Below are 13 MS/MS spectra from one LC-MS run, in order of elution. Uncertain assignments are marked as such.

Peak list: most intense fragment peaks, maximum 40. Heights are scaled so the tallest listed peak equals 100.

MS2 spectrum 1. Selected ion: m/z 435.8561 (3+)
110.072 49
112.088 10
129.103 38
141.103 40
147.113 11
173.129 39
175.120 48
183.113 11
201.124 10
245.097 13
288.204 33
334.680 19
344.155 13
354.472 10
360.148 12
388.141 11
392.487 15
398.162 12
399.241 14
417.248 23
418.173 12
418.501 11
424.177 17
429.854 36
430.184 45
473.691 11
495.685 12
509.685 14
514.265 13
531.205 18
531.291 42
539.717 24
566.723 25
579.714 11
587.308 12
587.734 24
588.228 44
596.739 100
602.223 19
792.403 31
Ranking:
1. LNNEEHNELR with a calcium ion in place of two protons (+37.947 Da); the site is not settled | 90%
What each peak is:
y(1)	175.120
y(2)	288.204
y(3)	417.248
y(4)	531.291
y(5)^2	334.680
y(6)^2	418.173
y(8)^2	539.717
y(8)^3	360.148
y(9)^2	596.739
y(9)^3	398.162
b(6)^2	388.141
b(8)^2	509.685
y(3)-H2O	399.241
y(4)-NH3	514.265
y(7)-H2O^2	473.691
y(8)-NH3^2	531.205
y(9)-H2O^2	587.734
y(9)-NH3^2	588.228
prec-H2O^3	429.854
prec-NH3^3	430.184
H immonium	110.072
R-NH3 immonium	112.088

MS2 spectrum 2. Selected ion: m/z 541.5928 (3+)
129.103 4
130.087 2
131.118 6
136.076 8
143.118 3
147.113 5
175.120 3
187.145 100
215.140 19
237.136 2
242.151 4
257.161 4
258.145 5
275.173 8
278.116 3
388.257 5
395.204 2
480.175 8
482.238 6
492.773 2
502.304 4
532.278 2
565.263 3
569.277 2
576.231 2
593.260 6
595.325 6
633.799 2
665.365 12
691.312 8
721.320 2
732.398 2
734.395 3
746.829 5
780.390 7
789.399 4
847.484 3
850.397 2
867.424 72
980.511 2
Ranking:
1. LQDEANYH(+57.02)LYGSR | 40%
2. something unlisted | 60%
What each peak is:
y(1)	175.120
y(4)	482.238
y(5)	595.325
y(6)	789.399
y(6)^2	395.204
y(9)^2	569.277
y(10)^2	633.799
y(11)^2	691.312
b(2)	242.151
y(12)-NH3^2	746.829
Y immonium	136.076

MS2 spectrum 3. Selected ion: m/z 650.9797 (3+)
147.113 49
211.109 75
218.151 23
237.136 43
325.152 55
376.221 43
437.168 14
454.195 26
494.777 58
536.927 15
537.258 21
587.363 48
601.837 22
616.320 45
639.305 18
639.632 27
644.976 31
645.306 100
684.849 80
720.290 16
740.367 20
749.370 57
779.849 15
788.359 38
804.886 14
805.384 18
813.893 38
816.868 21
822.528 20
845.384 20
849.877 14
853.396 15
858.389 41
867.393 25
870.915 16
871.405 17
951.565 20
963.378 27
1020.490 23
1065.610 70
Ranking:
1. LN(-17.03)NEEHNELREVDGTAK | 70%
2. something unlisted | 30%
What each peak is:
y(1)	147.113
y(2)	218.151
y(4)	376.221
y(9)^2	494.777
y(11)^2	616.320
y(12)^2	684.849
y(13)^2	749.370
y(14)^2	813.893
y(15)^2	870.915
b(2)	211.109
b(3)	325.152
b(4)	454.195
b(8)	963.378
b(13)^2	788.359
b(14)^2	816.868
b(15)^2	867.393
y(13)-H2O^2	740.367
y(14)-H2O^2	804.886
y(14)-NH3^2	805.384
b(4)-NH3	437.168
b(13)-NH3^2	779.849
b(15)-H2O^2	858.389
prec-H2O^3	644.976
prec-NH3^3	645.306

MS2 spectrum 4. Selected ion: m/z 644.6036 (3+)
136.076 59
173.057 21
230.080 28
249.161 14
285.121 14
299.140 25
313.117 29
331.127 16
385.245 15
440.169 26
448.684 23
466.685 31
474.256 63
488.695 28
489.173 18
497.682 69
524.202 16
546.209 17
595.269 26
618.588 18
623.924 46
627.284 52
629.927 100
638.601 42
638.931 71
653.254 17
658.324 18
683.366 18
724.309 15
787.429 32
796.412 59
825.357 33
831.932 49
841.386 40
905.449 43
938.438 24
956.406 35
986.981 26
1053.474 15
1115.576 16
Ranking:
1. SGNRPDVDDITEYC(+57.02)PR + a calcium ion in place of two protons (+37.947 Da) (site open) | 40%
2. something unlisted | 60%
What each peak is:
y(4)	595.269
y(5)	724.309
y(6)	825.357
y(7)	938.438
y(8)	1053.474
y(10)^2	653.254
b(6)	627.284
b(8)^2	440.169
b(9)^2	497.682
b(9)-NH3^2	489.173
prec-H2O^3	638.601
prec-NH3^3	638.931
Y immonium	136.076

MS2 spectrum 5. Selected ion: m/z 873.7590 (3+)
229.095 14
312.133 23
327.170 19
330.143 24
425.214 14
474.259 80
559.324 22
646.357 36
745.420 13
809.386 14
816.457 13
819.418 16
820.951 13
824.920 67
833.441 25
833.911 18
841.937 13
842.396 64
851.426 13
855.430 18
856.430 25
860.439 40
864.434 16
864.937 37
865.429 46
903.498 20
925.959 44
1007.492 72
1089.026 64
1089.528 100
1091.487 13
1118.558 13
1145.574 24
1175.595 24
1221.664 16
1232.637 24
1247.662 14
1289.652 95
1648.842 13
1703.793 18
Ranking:
1. NGGTLYYMAPEHLNDVNAK(+57.02)PTEK | 20%
2. NGGTLYYMAPEH(+57.02)LNDVNAKPTEK | 15%
3. something unlisted | 65%
What each peak is (top candidate):
y(4)	474.259
y(14)	1648.842
y(14)^2	824.920
y(15)^2	860.439
y(16)^2	925.959
y(17)^2	1007.492
y(18)^2	1089.026
y(19)^2	1145.574
b(3)	229.095
b(4)	330.143
y(15)-H2O^2	851.426
b(4)-H2O	312.133
b(5)-H2O	425.214
y(18)^2 M+1	1089.528

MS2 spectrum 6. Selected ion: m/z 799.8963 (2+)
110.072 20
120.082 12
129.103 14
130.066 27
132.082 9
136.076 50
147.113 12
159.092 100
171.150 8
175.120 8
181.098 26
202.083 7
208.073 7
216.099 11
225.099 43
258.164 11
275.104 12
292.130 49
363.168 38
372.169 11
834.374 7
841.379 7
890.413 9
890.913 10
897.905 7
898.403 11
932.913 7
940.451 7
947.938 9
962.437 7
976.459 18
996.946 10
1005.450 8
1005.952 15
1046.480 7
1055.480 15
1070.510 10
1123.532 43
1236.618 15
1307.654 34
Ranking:
1. YQAIFD(-18.01)NTTSLTDK | 10%
2. YQAIFDNTTSLTD(-18.01)K | 5%
3. YQAIFDNT(-18.01)TSLTDK | 5%
4. YQAIFDNTT(-18.01)SLTDK | 5%
5. something unlisted | 75%
What each peak is (top candidate):
y(1)	147.113
y(9)	976.459
y(10)	1123.532
y(11)	1236.618
y(12)	1307.654
b(2)	292.130
b(3)	363.168
b(7)	834.374
y(1)-H2O	129.103
b(2)-NH3	275.104
F immonium	120.082
Y immonium	136.076

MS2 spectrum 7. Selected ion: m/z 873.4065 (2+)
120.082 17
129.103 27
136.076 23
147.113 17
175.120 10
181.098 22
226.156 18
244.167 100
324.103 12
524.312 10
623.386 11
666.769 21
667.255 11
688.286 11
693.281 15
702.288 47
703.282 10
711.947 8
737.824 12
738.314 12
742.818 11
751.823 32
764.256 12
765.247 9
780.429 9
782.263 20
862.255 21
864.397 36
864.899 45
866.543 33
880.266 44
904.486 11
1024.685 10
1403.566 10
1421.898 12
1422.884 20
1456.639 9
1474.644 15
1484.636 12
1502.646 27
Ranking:
1. EGEEAGPGDPLLEAVPK with a calcium ion in place of two protons (+37.947 Da); the site is not settled | 40%
2. something unlisted | 60%
What each peak is:
y(1)	147.113
y(2)	244.167
y(8)	866.543
b(9)	880.266
b(14)	1403.566
b(15)	1502.646
y(1)-H2O	129.103
y(2)-H2O	226.156
b(9)-H2O	862.255
b(15)-H2O	1484.636
a(15)	1474.644
prec-H2O^2	864.397
prec-NH3^2	864.899
int(PLLEA)	524.312

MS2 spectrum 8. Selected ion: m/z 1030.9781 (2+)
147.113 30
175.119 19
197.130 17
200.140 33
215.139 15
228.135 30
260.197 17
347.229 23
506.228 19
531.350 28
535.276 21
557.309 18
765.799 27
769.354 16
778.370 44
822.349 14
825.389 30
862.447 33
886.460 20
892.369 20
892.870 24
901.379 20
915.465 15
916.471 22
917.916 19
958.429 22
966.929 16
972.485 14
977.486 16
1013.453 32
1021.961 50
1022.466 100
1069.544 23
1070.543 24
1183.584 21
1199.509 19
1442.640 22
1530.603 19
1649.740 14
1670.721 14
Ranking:
1. NLYDIGEQLDSEDLASLK and a calcium ion in place of two protons (+37.947 Da), position not fixed by the fragments | 90%
What each peak is:
y(1)	147.113
y(2)	260.197
y(3)	347.229
y(5)	531.350
y(8)	862.447
y(9)	977.486
y(13)	1442.640
y(14)^2	778.370
y(15)	1670.721
b(2)	228.135
b(4)	506.228
b(10)	1199.509
b(13)	1530.603
y(14)-H2O^2	769.354
a(2)	200.140
prec-H2O^2	1021.961
prec-NH3^2	1022.466

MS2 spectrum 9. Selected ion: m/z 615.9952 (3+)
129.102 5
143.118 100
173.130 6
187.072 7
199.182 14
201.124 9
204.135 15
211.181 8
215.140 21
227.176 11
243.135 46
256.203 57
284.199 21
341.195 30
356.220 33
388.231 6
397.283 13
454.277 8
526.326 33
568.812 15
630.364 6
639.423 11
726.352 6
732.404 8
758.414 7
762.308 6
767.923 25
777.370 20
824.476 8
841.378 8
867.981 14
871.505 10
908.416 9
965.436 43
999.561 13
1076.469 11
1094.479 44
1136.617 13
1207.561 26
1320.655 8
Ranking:
1. (+57.02)-IILEIIEGMC(+57.02)YLHGK | 70%
2. something unlisted | 30%
What each peak is:
y(2)	204.135
y(3)	341.195
y(4)	454.277
y(6)	777.370
y(7)	908.416
y(8)	965.436
y(9)	1094.479
y(10)	1207.561
y(11)	1320.655
b(2)	284.199
b(3)	397.283
b(4)	526.326
y(1)-H2O	129.102
y(9)-H2O	1076.469
a(1)	143.118
a(2)	256.203
int(EG)	187.072
int(IL-CO)	199.182
int(LE-CO)	215.140
int(IL)	227.176
int(LE)	243.135
int(ILE)	356.220

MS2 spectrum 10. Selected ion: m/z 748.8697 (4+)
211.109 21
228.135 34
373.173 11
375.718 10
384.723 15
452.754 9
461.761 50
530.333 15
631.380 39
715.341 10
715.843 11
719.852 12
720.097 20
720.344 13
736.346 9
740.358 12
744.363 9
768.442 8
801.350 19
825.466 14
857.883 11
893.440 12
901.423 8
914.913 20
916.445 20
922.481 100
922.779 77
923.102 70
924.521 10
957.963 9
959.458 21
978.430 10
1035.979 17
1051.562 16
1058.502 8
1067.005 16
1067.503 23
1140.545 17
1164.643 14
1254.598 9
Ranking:
1. VQSGLDLFSMLLEQNDLEPGHTELLR + a calcium ion in place of two protons (+37.947 Da) (site open) | 90%
What each peak is:
y(4)	530.333
y(5)	631.380
y(6)	768.442
y(6)^2	384.723
y(7)	825.466
y(8)^2	461.761
y(9)	1051.562
y(10)	1164.643
y(15)^2	901.423
y(16)^2	957.963
y(18)^2	1067.005
y(19)^2	1140.545
y(21)^2	1254.598
y(23)^3	893.440
b(2)	228.135
y(6)-H2O^2	375.718
y(8)-H2O^2	452.754
y(18)-NH3^2	1058.502
b(2)-NH3	211.109
prec-H2O^4	744.363
int(SGLD)	373.173
y(18)^2 M+1	1067.503

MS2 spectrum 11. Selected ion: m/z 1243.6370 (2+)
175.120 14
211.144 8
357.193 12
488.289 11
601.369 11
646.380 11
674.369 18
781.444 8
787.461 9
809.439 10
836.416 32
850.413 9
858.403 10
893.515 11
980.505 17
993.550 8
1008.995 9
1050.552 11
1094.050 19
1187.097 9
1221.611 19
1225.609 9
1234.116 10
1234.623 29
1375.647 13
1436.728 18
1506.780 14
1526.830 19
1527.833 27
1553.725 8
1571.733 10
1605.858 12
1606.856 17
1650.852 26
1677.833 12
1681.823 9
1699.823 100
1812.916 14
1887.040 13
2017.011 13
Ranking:
1. IWGLGFLPQVSTDLTPQTFSEK with a sodium ion in place of a proton (+21.982 Da) (unlocalised) | 40%
2. something unlisted | 60%
What each peak is:
y(7)	836.416
y(9)	1050.552
y(12)	1375.647
y(15)	1699.823
y(15)^2	850.413
y(16)	1812.916
y(17)^2	980.505
y(18)	2017.011
y(18)^2	1008.995
y(20)^2	1094.050
y(21)^2	1187.097
b(3)	357.193
b(6)	674.369
b(7)	787.461
b(13)	1436.728
b(15)	1650.852
y(15)-H2O	1681.823
prec-H2O^2	1234.623
int(LP)	211.144

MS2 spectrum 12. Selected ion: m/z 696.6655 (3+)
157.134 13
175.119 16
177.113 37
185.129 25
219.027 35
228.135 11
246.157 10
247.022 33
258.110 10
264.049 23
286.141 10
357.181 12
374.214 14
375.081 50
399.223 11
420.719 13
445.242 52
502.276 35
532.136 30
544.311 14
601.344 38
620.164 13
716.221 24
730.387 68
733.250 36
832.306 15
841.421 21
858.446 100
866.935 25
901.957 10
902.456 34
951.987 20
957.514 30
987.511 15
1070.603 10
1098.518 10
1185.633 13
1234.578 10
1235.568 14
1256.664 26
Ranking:
1. SC(+57.02)QM(+15.99)N(-17.03)LVADLVQEVQQAR | 40%
2. SC(+57.02)Q(-17.03)M(+15.99)NLVADLVQEVQQAR | 30%
3. something unlisted | 30%
What each peak is (top candidate):
y(1)	175.119
y(2)	246.157
y(3)	374.214
y(4)	502.276
y(5)	601.344
y(6)	730.387
y(7)	858.446
y(8)	957.514
y(9)	1070.603
y(10)	1185.633
y(11)	1256.664
y(6)-NH3^2	357.181
y(7)-NH3	841.421
y(7)-H2O^2	420.719
int(VQ)	228.135
int(QE)	258.110
int(VAD)	286.141
int(LVAD)	399.223

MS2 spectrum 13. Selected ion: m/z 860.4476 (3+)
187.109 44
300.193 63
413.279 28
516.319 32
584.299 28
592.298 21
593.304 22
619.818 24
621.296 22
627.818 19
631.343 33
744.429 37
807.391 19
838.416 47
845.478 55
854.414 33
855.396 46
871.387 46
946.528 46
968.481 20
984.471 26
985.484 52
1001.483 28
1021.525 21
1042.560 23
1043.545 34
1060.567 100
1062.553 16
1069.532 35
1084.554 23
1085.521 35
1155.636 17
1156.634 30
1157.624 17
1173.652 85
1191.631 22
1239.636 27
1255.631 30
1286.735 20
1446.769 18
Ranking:
1. SVLLC(+47.98)GIEAQAC(+57.02)ILNTTLDLLDR | 85%
2. something unlisted | 15%
Bond coverage: 13 of 22
What each peak is:
y(4)	516.319
y(5)	631.343
y(6)	744.429
y(7)	845.478
y(8)	946.528
y(9)	1060.567
y(10)	1173.652
y(11)	1286.735
y(12)	1446.769
b(2)	187.109
b(3)	300.193
b(4)	413.279
b(6)	621.296
y(9)-H2O	1042.560
y(9)-NH3	1043.545
y(10)-H2O	1155.636
y(10)-NH3	1156.634

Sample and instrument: Source organism: Homo sapiens. The protease here was trypsin. Mass spectrometer Orbitrap Fusion, fragmentation HCD.